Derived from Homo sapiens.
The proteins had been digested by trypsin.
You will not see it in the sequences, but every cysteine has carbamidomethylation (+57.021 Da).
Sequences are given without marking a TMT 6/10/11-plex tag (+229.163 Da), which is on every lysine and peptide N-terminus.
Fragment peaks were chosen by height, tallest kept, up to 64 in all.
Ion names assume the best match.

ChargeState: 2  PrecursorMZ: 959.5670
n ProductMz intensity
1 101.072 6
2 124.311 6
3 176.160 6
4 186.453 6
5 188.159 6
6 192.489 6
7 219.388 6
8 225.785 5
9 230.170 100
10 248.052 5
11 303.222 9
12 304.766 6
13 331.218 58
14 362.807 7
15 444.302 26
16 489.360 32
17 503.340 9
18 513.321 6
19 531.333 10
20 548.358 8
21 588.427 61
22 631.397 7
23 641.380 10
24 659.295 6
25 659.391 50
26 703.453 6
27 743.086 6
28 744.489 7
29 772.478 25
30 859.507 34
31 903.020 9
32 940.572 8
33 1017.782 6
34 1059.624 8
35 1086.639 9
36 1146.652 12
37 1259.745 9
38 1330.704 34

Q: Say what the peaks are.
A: 101.072: Imm-Q, 230.170: intact tag, 303.222: a1, 331.218: b1, 444.302: b2, 489.360: y2, 503.340: a3, 513.321: b3-H2O, 531.333: b3, 588.427: y3, 631.397: a4, 641.380: b4-H2O, 659.391: b4, 703.453: y4, 772.478: b5, 859.507: b6, 940.572: b7-H2O, 1059.624: y7, 1086.639: b8, 1146.652: y8, 1259.745: y9, 1330.704: b10

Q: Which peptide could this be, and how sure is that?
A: TLSQLSVQEDVKI, 0.99